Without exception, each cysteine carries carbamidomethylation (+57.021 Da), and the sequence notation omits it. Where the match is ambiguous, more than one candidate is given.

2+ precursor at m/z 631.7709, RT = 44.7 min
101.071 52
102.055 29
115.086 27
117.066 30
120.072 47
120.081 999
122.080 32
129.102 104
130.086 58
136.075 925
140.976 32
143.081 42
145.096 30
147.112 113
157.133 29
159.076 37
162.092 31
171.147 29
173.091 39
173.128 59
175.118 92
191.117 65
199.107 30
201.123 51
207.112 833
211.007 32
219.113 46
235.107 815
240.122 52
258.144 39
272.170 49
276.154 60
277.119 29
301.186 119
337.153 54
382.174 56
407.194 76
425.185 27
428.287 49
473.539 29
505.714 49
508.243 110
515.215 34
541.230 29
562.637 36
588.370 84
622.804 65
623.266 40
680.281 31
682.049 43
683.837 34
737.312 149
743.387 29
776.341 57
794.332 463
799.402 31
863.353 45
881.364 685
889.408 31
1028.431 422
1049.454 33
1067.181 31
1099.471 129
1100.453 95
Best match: YAFSGGGDTMEK
Reliability: 99%
Competing matches: n/a
Modifications: none
Molecular formula: C54H79N13O20S
Precursor mass error: -1.0 ppm
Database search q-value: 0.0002
Protein match: Tryptophan--tRNA ligase, cytoplasmic (AXG93_333s1200, A0A176VRN9)
Species: Marchantia polymorpha
Measured neutral mass: 1261.527 Da
Order not fixed by the main ion series: none
Assignments: imm(E) = 102.055; imm(F) = 120.081; y1-H2O = 129.102; y1-NH3 = 130.086; imm(Y) = 136.075; y1 = 147.112; internal AF-CO = 191.117; a2 = 207.112; internal AF = 219.113; b2 = 235.107; y2-H2O = 258.144; y2 = 276.154; b3 = 382.174; y3 = 407.194; y10-H2O++ = 505.714; y4 = 508.243; y11-H2O++ = 541.230; y5 = 623.266; y7 = 737.312; y8 = 794.332; y9-H2O = 863.353; y9 = 881.364; y10 = 1028.431; y11 = 1099.471

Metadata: The origin of the sample is Marchantia polymorpha. Sample details: run type: fraction series; material: thallus with rhizoids; pooled conditions: Tak-1, Tak-2, Mpfer-1, Mpmri-1; extract: strong cation exchange fractionation; fraction: SCX fraction 6. Peptides were produced with trypsin as the protease. Setup: Q Exactive Plus, HCD.